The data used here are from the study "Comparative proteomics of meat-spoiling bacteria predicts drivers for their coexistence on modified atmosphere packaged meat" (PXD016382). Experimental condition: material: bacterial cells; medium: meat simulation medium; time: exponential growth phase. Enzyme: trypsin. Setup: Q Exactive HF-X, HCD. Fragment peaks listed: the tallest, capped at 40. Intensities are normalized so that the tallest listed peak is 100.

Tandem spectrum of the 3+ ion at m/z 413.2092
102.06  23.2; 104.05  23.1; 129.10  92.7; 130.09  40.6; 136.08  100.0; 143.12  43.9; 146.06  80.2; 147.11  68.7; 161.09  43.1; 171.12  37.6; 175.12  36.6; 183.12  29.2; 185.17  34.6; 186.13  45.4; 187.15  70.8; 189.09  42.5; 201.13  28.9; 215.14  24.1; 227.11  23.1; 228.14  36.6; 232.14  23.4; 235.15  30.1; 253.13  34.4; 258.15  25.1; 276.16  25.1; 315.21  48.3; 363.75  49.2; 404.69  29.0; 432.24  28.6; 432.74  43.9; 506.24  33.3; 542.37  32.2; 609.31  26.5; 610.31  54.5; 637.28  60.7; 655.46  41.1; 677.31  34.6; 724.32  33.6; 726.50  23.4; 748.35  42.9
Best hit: LNVYAGTEHPH
Reliability: uncertain, 50%
Not ruled out: something unlisted - uncertain, 50%
Assignments: 136.08 immonium Y | 228.14 b2+ | 253.13 y2+ | 677.31 y6+ | 748.35 y7+